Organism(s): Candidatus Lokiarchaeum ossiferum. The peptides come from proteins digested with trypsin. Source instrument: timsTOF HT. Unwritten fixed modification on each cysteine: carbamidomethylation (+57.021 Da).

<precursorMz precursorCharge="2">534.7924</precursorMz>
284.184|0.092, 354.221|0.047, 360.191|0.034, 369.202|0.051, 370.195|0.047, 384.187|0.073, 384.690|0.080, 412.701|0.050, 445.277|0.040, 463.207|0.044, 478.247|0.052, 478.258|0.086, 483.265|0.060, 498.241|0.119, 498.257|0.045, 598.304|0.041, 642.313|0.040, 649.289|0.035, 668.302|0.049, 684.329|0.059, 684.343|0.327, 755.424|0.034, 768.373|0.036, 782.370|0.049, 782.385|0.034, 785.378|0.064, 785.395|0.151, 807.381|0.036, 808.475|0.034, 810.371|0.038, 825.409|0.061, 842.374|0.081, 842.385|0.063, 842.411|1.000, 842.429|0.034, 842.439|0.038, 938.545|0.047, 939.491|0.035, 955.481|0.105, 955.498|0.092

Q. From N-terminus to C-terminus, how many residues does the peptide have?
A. 10 residues in total.

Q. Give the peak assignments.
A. 369.20 [y3] | 384.19 [y7-H2O++] | 384.69 [y7-NH3++] | 412.70 [y8-H2O++] | 478.25 [y9++] | 498.24 [y4] | 684.34 [y6] | 768.37 [y7-NH3] | 785.40 [y7] | 842.41 [y8] | 955.50 [y9]

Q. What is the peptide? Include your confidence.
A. IIGTSVEGHR (prob. 99%)

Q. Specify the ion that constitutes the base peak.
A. Assignment for m/z 842.411: y8, i.e. the last 8 residues (GTSVEGHR), charge 1+.